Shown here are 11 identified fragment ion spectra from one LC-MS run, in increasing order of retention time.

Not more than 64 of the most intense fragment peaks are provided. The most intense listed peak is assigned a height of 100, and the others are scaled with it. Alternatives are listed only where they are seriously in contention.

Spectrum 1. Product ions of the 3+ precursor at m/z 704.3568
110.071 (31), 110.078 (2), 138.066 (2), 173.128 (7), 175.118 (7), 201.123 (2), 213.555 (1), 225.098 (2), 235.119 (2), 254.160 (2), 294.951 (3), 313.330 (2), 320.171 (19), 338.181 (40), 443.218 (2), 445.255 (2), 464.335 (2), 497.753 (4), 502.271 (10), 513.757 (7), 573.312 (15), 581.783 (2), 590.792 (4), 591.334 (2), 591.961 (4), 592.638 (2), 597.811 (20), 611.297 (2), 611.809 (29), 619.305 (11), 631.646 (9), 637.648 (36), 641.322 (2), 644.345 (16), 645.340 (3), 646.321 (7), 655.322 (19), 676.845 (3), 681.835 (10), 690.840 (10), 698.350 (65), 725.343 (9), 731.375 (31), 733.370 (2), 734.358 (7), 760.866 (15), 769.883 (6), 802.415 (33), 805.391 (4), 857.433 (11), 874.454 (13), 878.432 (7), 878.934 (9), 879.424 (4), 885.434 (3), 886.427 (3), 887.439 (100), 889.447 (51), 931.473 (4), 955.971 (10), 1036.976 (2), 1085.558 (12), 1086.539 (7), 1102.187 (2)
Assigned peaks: 110.071 = H immonium | 173.128 = a2 | 175.118 = y1 | 201.123 = b2 | 225.098 = int. HS | 235.119 = int. HP | 254.160 = int. PR | 320.171 = b3-H2O | 338.181 = b3 | 445.255 = y4 | 502.271 = y5 | 513.757 = y11²⁺ | 573.312 = y6 | 581.783 = y13-H2O²⁺ | 590.792 = y13²⁺ | 591.334 = b5 | 591.961 = y19³⁺ | 611.809 = b12²⁺ | 619.305 = y14²⁺ | 637.648 = y20³⁺ | 644.345 = y7 | 646.321 = b13-H2O²⁺ | 655.322 = b13²⁺ | 681.835 = b14-H2O²⁺ | 690.840 = b14²⁺ | 698.350 = precursor-H2O³⁺ | 725.343 = b15-H2O²⁺ | 731.375 = y8 | 734.358 = b15²⁺ | 760.866 = y17²⁺ | 769.883 = b16²⁺ | 802.415 = y9 | 805.391 = b17²⁺ | 857.433 = b8-NH3 | 874.454 = b8 | 878.432 = y19-H2O²⁺ | 878.934 = y19-NH3²⁺ | 887.439 = y19²⁺ | 889.447 = y10 | 931.473 = b9 | 955.971 = y20²⁺ | 1085.558 = b11
Top hit: SLHPRPGEGPGHSASAAGAQAR
Confidence in the match: confident
PTMs: none
Chemical formula: C87H139N33O29
Precursor mass error: +3.3 ppm
Bond coverage: 14 of 21
Protein: Zinc finger protein 219 (ZNF219, Q9P2Y4)
Neutral mass: 2110.049 Da

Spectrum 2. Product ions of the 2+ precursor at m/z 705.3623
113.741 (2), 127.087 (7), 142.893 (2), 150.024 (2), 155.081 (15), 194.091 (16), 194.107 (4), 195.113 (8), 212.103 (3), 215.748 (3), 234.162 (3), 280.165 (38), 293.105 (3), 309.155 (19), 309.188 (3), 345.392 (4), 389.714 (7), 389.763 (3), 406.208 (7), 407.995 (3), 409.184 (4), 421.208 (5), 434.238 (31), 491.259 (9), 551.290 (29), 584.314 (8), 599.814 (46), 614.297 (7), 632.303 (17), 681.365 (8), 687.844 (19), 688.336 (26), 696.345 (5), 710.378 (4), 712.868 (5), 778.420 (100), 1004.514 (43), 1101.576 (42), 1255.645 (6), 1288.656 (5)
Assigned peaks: 127.087 = a2 | 155.081 = b2 | 194.091 = b3-H2O | 195.113 = int. PP | 212.103 = b3 | 309.155 = b4 | 389.714 = y7²⁺ | 406.208 = b5 | 421.208 = int. PPPE | 551.290 = y10²⁺ | 584.314 = y5 | 599.814 = y11²⁺ | 614.297 = b7-H2O | 632.303 = b7 | 681.365 = y6 | 778.420 = y7 | 1004.514 = y9 | 1101.576 = y10 | 1255.645 = y12
Top hit: GPGPPPEPPPPSQR
Confidence in the match: confident
PTMs: none
Chemical formula: C63H96N18O19
Precursor mass error: +0.1 ppm
Bond coverage: 7 of 13
Protein: Zinc finger protein 219 (ZNF219, Q9P2Y4)
Neutral mass: 1408.710 Da

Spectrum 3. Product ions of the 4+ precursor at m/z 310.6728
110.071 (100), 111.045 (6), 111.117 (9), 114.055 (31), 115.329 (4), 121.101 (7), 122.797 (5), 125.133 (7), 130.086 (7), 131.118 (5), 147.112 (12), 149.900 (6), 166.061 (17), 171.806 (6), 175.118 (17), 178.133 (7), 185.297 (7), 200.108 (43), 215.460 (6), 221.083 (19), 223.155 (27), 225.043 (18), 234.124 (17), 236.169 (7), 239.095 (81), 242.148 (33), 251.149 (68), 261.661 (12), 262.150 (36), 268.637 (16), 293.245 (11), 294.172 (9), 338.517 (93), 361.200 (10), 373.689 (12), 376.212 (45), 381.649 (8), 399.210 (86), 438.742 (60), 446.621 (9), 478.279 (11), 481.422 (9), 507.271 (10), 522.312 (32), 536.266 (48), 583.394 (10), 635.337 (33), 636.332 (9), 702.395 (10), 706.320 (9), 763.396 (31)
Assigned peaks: 110.071 = H immonium | 114.055 = b1 | 175.118 = y1 | 200.108 = y3²⁺ | 223.155 = int. LH-CO | 242.148 = int. LQ | 251.149 = int. LH | 262.150 = y2 | 268.637 = y4²⁺ | 338.517 = y8³⁺ | 373.689 = y6-NH3²⁺ | 376.212 = y9³⁺ | 399.210 = y3 | 438.742 = y7²⁺ | 478.279 = int. HLQV | 507.271 = y8²⁺ | 536.266 = y4 | 635.337 = y5 | 763.396 = y6
Top hit: [+42.0106]-ALHLQVHHSR
Confidence in the match: confident
PTMs: acetylation on the N-terminus
Chemical formula: C54H86N20O14
Precursor mass error: -0.9 ppm
Bond coverage: 9 of 9
Protein: Zinc finger protein 219 (ZNF219, Q9P2Y4)
Neutral mass: 1238.662 Da

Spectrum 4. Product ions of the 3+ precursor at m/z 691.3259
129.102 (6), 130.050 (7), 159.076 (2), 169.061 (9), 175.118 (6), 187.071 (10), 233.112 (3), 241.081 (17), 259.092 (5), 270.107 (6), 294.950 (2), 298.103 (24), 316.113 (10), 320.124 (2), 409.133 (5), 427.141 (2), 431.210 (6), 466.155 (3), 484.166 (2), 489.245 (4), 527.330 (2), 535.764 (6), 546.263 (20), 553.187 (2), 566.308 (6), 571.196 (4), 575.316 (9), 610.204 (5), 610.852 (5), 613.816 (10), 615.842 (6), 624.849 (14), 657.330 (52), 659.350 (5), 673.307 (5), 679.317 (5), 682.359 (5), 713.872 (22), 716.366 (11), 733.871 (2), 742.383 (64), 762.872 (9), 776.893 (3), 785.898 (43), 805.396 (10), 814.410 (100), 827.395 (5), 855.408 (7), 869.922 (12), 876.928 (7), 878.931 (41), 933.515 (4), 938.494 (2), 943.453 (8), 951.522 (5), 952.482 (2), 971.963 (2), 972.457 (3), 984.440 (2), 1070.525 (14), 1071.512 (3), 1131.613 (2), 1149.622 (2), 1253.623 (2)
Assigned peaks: 159.076 = a2 | 169.061 = b2-H2O | 175.118 = y1 | 187.071 = b2 | 241.081 = int. EE-H2O | 259.092 = int. EE | 298.103 = b3-H2O | 316.113 = b3 | 427.141 = b4-H2O | 484.166 = b5-H2O | 489.245 = y4 | 535.764 = y11²⁺ | 546.263 = y5 | 571.196 = b6-H2O | 613.816 = y12²⁺ | 657.330 = y13²⁺ | 659.350 = y6 | 713.872 = y14²⁺ | 716.366 = y7 | 733.871 = y15-NH3²⁺ | 742.383 = y15²⁺ | 776.893 = y16-H2O²⁺ | 785.898 = y16²⁺ | 814.410 = y17²⁺ | 869.922 = y18-H2O²⁺ | 878.931 = y18²⁺ | 943.453 = y19²⁺ | 971.963 = y20²⁺ | 972.457 = y20²⁺ isotope | 984.440 = b10-H2O | 1070.525 = y11
Top hit: EGEEGSGLSRPGEAGLGGQER
Confidence in the match: confident
PTMs: none
Chemical formula: C82H134N28O35
Precursor mass error: -0.4 ppm
Bond coverage: 15 of 20
Protein: Zinc finger protein 219 (ZNF219, Q9P2Y4)
Neutral mass: 2070.956 Da

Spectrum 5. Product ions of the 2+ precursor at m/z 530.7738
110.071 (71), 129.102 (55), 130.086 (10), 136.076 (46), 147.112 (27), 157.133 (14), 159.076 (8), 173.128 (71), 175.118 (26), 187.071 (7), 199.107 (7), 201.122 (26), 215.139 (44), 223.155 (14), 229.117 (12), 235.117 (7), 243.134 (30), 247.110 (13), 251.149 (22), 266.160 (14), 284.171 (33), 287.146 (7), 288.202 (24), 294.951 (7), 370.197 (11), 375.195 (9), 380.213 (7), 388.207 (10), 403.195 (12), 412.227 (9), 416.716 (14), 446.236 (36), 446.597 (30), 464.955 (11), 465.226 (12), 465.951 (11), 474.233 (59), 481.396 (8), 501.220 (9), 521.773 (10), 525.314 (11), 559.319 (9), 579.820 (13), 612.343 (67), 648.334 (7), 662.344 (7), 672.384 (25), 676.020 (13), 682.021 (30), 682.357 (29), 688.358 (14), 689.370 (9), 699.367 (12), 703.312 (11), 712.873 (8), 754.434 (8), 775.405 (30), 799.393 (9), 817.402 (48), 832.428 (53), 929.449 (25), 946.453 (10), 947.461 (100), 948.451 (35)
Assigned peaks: 110.071 = H immonium | 129.102 = y1-H2O | 130.086 = y1-NH3 | 136.076 = Y immonium | 147.112 = y1 | 201.122 = a2 | 229.117 = b2 | 266.160 = y2-H2O | 284.171 = y2 | 388.207 = y6²⁺ | 412.227 = y3 | 416.716 = y7²⁺ | 465.226 = y8-H2O²⁺ | 474.233 = y8²⁺ | 521.773 = precursor-H2O²⁺ | 525.314 = y4 | 612.343 = y5 | 775.405 = y6 | 832.428 = y7 | 929.449 = y8-H2O | 947.461 = y8
Top hit: LN[+0.9840]GYSLQHK
Confidence in the match: confident
PTMs: deamidation on N2
Chemical formula: C47H73N13O15
Precursor mass error: -1.8 ppm
Bond coverage: 8 of 8
Protein: Chromodomain-helicase-DNA-binding protein 4 (CHD4, Q14839)
Neutral mass: 1059.533 Da

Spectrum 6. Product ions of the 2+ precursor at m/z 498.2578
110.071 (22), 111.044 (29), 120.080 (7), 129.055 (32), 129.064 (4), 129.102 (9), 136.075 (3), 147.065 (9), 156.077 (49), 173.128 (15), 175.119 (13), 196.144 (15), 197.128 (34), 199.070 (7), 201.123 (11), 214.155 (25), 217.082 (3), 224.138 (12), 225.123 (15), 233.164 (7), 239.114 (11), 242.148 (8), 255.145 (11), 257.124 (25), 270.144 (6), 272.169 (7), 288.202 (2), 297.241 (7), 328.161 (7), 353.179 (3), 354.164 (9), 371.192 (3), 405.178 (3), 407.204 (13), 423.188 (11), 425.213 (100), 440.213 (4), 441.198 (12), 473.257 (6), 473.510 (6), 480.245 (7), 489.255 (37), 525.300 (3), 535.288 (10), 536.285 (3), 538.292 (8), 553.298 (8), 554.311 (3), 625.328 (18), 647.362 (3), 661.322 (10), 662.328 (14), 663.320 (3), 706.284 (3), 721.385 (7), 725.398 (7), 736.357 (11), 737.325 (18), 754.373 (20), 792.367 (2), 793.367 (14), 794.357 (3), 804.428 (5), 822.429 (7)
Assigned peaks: 110.071 = H immonium | 156.077 = y1 | 173.128 = int. SL-CO | 199.070 = int. ES-H2O | 201.123 = int. SL | 214.155 = a2 | 217.082 = int. ES | 224.138 = b2-H2O | 225.123 = b2-NH3 | 239.114 = y2-H2O | 242.148 = b2 | 257.124 = y2 | 270.144 = int. PAT | 328.161 = y3 | 353.179 = b3-H2O | 354.164 = b3-NH3 | 371.192 = b3 | 407.204 = y4-H2O | 425.213 = y4 | 440.213 = b4-H2O | 441.198 = b4-NH3 | 489.255 = precursor-H2O²⁺ | 538.292 = y5 | 553.298 = b5-H2O | 625.328 = y6 | 721.385 = b7-H2O | 736.357 = y7-H2O | 754.373 = y7 | 822.429 = b8-H2O
Top hit: QLESLPATH
Confidence in the match: fairly confident
PTMs: none
Chemical formula: C43H70N12O15
Precursor mass error: -7.3 ppm
Bond coverage: 7 of 8
Protein: Metastasis-associated protein MTA1 (MTA1, Q13330)
Neutral mass: 994.501 Da

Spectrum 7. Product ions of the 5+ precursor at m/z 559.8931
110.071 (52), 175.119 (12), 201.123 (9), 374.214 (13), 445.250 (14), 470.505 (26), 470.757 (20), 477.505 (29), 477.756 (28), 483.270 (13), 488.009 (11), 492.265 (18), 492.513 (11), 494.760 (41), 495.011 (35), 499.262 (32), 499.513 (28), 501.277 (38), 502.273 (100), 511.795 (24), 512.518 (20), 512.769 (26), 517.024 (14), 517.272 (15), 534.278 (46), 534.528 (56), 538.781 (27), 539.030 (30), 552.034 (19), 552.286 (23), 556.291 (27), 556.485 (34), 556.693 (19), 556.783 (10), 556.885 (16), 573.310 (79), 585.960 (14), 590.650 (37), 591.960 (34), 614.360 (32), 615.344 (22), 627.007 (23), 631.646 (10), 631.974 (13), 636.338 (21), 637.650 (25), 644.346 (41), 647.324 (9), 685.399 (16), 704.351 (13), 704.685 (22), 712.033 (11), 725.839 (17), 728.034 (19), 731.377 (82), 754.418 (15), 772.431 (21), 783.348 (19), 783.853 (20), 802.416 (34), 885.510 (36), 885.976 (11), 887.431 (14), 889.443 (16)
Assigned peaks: 110.071 = H immonium | 175.119 = y1 | 201.123 = int. SL | 374.214 = y3 | 445.250 = y4 | 483.270 = b5-H2O | 501.277 = b5 | 502.273 = y5 | 511.795 = b10²⁺ | 556.291 = precursor-H2O⁵⁺ | 556.485 = precursor-NH3⁵⁺ | 573.310 = y6 | 590.650 = b18³⁺ | 591.960 = y19³⁺ | 614.360 = b6 | 636.338 = b19³⁺ | 637.650 = y20³⁺ | 644.346 = y7 | 685.399 = b7 | 704.351 = y22³⁺ | 704.685 = y22³⁺ isotope | 728.034 = y23³⁺ | 731.377 = y8 | 754.418 = b8-H2O | 772.431 = b8 | 802.416 = y9 | 885.510 = b9 | 887.431 = y19²⁺ | 889.443 = y10
Top hit: RSLGSLASLHPRPGEGPGHSASAAGAQAR
Confidence in the match: confident
PTMs: none
Chemical formula: C116H191N43O38
Precursor mass error: -1.6 ppm
Bond coverage: 16 of 28
Protein: Zinc finger protein 219 (ZNF219, Q9P2Y4)
Neutral mass: 2794.429 Da

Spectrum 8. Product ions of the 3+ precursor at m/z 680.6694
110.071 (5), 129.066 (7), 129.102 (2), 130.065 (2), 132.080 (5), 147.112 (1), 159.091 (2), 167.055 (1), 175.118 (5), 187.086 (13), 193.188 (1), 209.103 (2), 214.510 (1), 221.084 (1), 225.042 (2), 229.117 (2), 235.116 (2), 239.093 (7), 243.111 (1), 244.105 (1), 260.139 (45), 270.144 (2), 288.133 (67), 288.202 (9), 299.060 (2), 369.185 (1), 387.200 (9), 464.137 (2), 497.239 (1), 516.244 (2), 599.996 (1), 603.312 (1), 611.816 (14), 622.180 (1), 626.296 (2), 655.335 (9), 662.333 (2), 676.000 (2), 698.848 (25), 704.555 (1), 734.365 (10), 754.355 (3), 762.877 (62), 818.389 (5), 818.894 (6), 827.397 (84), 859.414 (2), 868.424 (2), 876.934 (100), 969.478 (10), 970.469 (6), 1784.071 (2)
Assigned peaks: 129.066 = int. GA | 159.091 = W immonium | 175.118 = y1 | 229.117 = int. VE | 260.139 = a2 | 288.133 = b2 | 387.200 = b3 | 516.244 = b4 | 611.816 = y13²⁺ | 626.296 = b6-H2O | 655.335 = y14²⁺ | 698.848 = y15²⁺ | 734.365 = y16²⁺ | 762.877 = y17²⁺ | 818.389 = y18-H2O²⁺ | 818.894 = y18-H2O²⁺ isotope | 827.397 = y18²⁺ | 868.424 = y19-NH3²⁺ | 876.934 = y19²⁺ | 969.478 = y11
Top hit: TWVEGASSPRPPSSGAGPGSR
Confidence in the match: fairly confident
PTMs: none
Chemical formula: C86H134N28O30
Precursor mass error: +2.1 ppm
Bond coverage: 9 of 20
Protein: Zinc finger protein 219 (ZNF219, Q9P2Y4)
Neutral mass: 2038.986 Da

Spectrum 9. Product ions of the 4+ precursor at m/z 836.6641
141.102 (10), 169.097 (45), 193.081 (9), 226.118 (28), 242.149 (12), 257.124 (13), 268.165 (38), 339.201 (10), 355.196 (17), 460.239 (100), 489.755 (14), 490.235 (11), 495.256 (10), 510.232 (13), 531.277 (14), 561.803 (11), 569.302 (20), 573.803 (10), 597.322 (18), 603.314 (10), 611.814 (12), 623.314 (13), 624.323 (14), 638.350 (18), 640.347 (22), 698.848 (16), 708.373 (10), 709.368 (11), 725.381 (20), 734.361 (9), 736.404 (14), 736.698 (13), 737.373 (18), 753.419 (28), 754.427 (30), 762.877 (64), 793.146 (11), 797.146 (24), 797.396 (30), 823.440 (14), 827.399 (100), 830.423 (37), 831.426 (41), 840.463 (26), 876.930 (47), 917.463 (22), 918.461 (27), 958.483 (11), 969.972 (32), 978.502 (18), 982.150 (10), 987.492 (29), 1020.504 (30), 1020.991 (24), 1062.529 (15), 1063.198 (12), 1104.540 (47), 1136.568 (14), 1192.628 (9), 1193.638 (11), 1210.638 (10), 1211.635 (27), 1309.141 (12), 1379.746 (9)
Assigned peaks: 226.118 = int. AGP | 495.256 = int. PQPAT | 510.232 = b6-H2O | 569.302 = int. PQSGAK | 611.814 = y13²⁺ | 698.848 = y15²⁺ | 709.368 = b8-H2O | 734.361 = y16²⁺ | 736.698 = y23³⁺ | 762.877 = y17²⁺ | 797.146 = y33⁴⁺ | 797.396 = y33⁴⁺ isotope | 827.399 = y18²⁺ | 876.930 = y19²⁺ | 958.483 = y30³⁺ | 969.972 = y20²⁺ | 987.492 = y31³⁺ | 1020.504 = y21²⁺ | 1062.529 = y33³⁺ | 1104.540 = y23²⁺ | 1136.568 = b12 | 1309.141 = y27²⁺
Top hit: SAPQSGAKPSPQPATWVEGASSPRPPSSGAGPGSR
Confidence in the match: fairly confident
PTMs: none
Chemical formula: C142H223N45O49
Precursor mass error: -2.0 ppm
Bond coverage: 13 of 34
Protein: Zinc finger protein 219 (ZNF219, Q9P2Y4)
Neutral mass: 3342.627 Da

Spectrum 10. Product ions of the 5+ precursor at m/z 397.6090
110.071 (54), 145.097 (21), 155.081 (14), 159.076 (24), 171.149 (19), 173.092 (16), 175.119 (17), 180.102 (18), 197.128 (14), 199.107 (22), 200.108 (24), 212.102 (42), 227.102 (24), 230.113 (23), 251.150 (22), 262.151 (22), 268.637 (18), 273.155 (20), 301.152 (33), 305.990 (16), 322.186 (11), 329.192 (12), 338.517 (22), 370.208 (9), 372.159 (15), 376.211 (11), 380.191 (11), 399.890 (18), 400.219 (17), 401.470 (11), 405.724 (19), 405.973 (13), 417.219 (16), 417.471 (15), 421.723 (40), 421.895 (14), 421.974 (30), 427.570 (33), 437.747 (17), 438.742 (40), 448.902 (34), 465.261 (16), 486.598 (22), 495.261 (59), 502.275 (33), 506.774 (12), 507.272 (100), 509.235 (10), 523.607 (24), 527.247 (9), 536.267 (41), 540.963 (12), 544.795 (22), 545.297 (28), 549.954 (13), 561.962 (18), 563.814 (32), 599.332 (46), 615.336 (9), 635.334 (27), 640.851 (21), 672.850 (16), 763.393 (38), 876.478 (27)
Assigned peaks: 110.071 = H immonium | 145.097 = a2 | 155.081 = b2-H2O | 159.076 = int. TG | 173.092 = b2 | 175.119 = y1 | 199.107 = int. PE-CO | 200.108 = y3²⁺ | 212.102 = b3-H2O | 227.102 = int. PE | 230.113 = b3 | 251.150 = int. LH | 262.151 = y2 | 268.637 = y4²⁺ | 273.155 = a4 | 301.152 = b4 | 322.186 = int. ALH | 338.517 = y8³⁺ | 376.211 = y9³⁺ | 380.191 = b5-H2O | 399.890 = y10³⁺ | 438.742 = y7²⁺ | 448.902 = y11³⁺ | 486.598 = y12³⁺ | 507.272 = y8²⁺ | 509.235 = b6-H2O | 527.247 = b6 | 536.267 = y4 | 561.962 = y14³⁺ | 563.814 = y9²⁺ | 599.332 = y10²⁺ | 635.334 = y5 | 640.851 = y11-CH4SO²⁺ | 672.850 = y11²⁺ | 763.393 = y6 | 876.478 = y7
Top hit: ATGAPELM[+15.9949]ALHLQVHHSR
Confidence in the match: confident
PTMs: oxidation on M8
Chemical formula: C85H138N28O25S
Precursor mass error: -1.1 ppm
Bond coverage: 15 of 17
Protein: Zinc finger protein 219 (ZNF219, Q9P2Y4)
Neutral mass: 1983.009 Da

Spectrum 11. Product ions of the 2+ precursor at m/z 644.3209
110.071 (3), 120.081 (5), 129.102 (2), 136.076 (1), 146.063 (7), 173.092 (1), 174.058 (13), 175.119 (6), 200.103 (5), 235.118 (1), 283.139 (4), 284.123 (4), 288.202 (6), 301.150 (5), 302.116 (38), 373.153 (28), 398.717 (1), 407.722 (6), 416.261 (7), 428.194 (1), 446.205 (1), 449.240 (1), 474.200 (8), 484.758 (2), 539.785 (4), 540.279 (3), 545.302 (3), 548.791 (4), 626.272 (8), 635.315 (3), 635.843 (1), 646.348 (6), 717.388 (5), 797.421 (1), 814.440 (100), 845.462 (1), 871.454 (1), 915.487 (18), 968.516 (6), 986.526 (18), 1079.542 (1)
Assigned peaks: 146.063 = a1 | 173.092 = int. AT | 174.058 = b1 | 175.119 = y1 | 200.103 = int. QA | 283.139 = int. QAT-H2O | 301.150 = int. QAT | 302.116 = b2 | 373.153 = b3 | 398.717 = y8-H2O²⁺ | 407.722 = y8²⁺ | 416.261 = y4 | 446.205 = a4 | 449.240 = y9-H2O²⁺ | 474.200 = b4 | 484.758 = y10-H2O²⁺ | 545.302 = y5 | 548.791 = y11-H2O²⁺ | 635.315 = precursor-H2O²⁺ | 646.348 = y6 | 717.388 = y7 | 814.440 = y8 | 915.487 = y9 | 968.516 = y10-H2O | 986.526 = y10
Top hit: [+42.0106]-MQATPATEGLAR
Confidence in the match: confident
PTMs: acetylation on the N-terminus
Chemical formula: C53H90N16O19S
Precursor mass error: -1.3 ppm
Bond coverage: 9 of 11
Protein: Zinc finger protein 219 (ZNF219, Q9P2Y4)
Neutral mass: 1286.627 Da

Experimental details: Sample organism: Homo sapiens. Fragmentation | HCD.